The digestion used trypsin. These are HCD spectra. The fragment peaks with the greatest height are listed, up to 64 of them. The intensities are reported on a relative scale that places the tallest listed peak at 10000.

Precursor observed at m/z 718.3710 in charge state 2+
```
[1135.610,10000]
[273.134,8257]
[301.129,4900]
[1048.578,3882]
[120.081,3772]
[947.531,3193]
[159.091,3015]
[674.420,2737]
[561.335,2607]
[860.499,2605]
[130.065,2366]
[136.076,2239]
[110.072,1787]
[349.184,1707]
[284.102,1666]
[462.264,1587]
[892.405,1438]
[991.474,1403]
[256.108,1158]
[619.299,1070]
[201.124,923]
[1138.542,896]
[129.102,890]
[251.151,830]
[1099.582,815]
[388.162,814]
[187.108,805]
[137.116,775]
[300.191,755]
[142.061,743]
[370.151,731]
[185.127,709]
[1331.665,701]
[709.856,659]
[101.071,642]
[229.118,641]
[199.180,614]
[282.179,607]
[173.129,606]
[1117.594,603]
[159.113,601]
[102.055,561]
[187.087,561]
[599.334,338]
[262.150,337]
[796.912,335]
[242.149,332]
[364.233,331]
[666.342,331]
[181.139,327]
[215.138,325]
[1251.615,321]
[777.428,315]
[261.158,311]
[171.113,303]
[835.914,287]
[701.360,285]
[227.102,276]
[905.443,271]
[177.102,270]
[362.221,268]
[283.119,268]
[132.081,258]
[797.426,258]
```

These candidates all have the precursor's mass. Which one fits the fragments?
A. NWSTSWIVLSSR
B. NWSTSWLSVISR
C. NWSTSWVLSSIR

Final answer: A, NWSTSWIVLSSR. Compare the matched b and y ions: 11 for A, 9 for B and 8 for C.

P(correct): 99%
Matched peaks:
immonium W 159.091
internal-LS-CO 173.129
internal-LS 201.124
y(2) 262.150
a(2) 273.134
internal-VLS-H2O 282.179
b(2)-H2O 283.119
b(2)-NH3 284.102
internal-VLS 300.191
b(2) 301.129
y(3) 349.184
b(3)-H2O 370.151
b(3) 388.162
y(4) 462.264
y(5) 561.335
y(6) 674.420
precursor-NH3 2+ 709.856
y(7) 860.499
y(8) 947.531
y(9) 1048.578
y(10)-H2O 1117.594
y(10) 1135.610